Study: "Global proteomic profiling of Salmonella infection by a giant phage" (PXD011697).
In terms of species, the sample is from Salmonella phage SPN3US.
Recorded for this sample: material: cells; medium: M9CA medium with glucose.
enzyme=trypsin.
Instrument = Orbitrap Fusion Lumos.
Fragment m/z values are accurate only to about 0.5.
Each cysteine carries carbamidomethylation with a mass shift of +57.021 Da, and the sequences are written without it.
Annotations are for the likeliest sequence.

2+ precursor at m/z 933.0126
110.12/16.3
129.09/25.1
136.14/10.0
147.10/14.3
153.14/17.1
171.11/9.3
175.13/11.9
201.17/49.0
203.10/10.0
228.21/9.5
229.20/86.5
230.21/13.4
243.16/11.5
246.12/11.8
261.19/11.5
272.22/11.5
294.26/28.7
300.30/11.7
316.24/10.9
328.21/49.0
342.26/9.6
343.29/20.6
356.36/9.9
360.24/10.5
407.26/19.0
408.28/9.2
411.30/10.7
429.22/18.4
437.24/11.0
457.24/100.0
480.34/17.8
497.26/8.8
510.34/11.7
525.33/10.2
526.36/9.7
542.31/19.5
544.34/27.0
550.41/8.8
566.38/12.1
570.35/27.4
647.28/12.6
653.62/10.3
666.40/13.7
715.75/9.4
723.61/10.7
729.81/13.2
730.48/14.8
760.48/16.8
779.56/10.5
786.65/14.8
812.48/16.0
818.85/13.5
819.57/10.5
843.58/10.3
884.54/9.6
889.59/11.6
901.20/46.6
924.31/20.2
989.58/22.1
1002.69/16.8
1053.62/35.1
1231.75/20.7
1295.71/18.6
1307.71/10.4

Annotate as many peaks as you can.
b4: 457.24
b2: 229.20
a2: 201.17
b3: 328.21
y8: 1053.62
y2: 294.26
b5: 570.35
y4: 544.34
y1-18: 129.09
precursor-18^2+: 924.31
a5: 542.31
y3: 407.26
y11: 1295.71
a4: 429.22
imm(H): 110.12
b8: 812.48
y5: 730.48
b14^2+: 786.65
y1: 147.10
b7-18: 666.40
a3: 300.30
y6: 843.58
y15^2+: 884.54

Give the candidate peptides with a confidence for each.
PMVEIGGKPILWHIM[Oxidation]K
Posterior probability: 99%

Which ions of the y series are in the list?
y1, y2, y3, y4, y5, y6, y8, y11 and y15.

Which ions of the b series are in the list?
b2, b3, b4, b5, b8 and b14.

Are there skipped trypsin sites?
Zero.